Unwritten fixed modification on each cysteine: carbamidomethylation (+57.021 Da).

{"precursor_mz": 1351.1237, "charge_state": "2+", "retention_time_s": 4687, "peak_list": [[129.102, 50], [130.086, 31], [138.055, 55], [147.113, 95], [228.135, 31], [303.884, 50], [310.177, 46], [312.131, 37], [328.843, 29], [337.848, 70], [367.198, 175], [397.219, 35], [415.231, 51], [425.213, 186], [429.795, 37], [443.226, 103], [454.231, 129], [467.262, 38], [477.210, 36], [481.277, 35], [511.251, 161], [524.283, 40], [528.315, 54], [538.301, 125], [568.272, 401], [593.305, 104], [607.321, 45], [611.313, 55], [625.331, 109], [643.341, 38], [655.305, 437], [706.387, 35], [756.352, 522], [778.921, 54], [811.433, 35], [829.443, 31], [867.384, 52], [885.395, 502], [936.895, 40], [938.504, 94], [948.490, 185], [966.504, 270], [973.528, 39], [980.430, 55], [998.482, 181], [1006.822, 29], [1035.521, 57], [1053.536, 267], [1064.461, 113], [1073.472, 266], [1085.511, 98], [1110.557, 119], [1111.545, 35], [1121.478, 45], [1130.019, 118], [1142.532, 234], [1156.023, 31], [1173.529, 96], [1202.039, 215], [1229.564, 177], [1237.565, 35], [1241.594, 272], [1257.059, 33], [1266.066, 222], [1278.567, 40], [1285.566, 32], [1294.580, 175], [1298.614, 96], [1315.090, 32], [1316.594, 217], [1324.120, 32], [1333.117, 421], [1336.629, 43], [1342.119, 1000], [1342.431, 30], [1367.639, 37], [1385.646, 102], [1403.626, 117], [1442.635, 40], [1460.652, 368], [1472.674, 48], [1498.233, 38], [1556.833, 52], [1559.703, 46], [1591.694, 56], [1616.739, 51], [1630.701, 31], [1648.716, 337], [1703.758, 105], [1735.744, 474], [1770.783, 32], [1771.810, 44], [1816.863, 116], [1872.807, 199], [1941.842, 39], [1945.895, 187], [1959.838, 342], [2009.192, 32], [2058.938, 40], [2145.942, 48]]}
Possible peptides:
1. LGGAGSISVSHSGMGSSSGSIQ(+0.98)TSGGSGYK (confidence 99%)
Formula: C109H177N33O45S
Calculated mass: 2700.2297 Da
Share of listed intensity explained: 86%
Bond coverage: 29 of 29
Protein match: Keratin, type II cytoskeletal 2 oral (KRT76, Q01546)
Location: 585-614
Organism: Homo sapiens
Observed mass: 2700.233 Da
Assigned peaks:
129.10 → y1-H2O
130.09 → y1-NH3
147.11 → y1
228.14 → b3
310.18 → y2
312.13 → internal SHS
367.20 → y3
415.23 → a6
425.21 → b6-H2O
443.23 → b6
454.23 → y4
511.25 → y5
538.30 → b7-H2O
568.27 → y6
625.33 → b8-H2O
643.34 → b8
655.31 → y7
756.35 → y8
811.43 → b10-H2O
829.44 → b10
867.38 → y9-H2O
885.40 → y9
936.90 → y20++
938.50 → a11
948.49 → b11-H2O
966.50 → b11
980.43 → y21++
998.48 → y10
1035.52 → b12-H2O
1053.54 → b12
1064.46 → y23-H2O++
1073.47 → y23++
1085.51 → y11
1110.56 → b13
1130.02 → y24++
1142.53 → y12
1173.53 → y25++
1202.04 → y26++
1229.56 → y13
1237.57 → y27++
1241.59 → b14
1257.06 → y28-H2O++
1266.07 → y28++
1285.57 → y29-H2O++
1294.58 → y29++
1298.61 → b15
1316.59 → y14
1342.12 → precursor-H2O++
1367.64 → b16-H2O
1385.65 → b16
1403.63 → y15
1442.64 → y16-H2O
1460.65 → y16
1472.67 → b17
1559.70 → b18
1591.69 → y17
1616.74 → b19
1630.70 → y18-H2O
1648.72 → y18
1703.76 → b20
1735.74 → y19
1816.86 → b21
1872.81 → y20
1941.84 → y21-H2O
1945.90 → b22
1959.84 → y21
2145.94 → y23

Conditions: The sample was sourced from Homo sapiens. Peptides were produced with trypsin as the protease. The spectra were recorded with HCD fragmentation.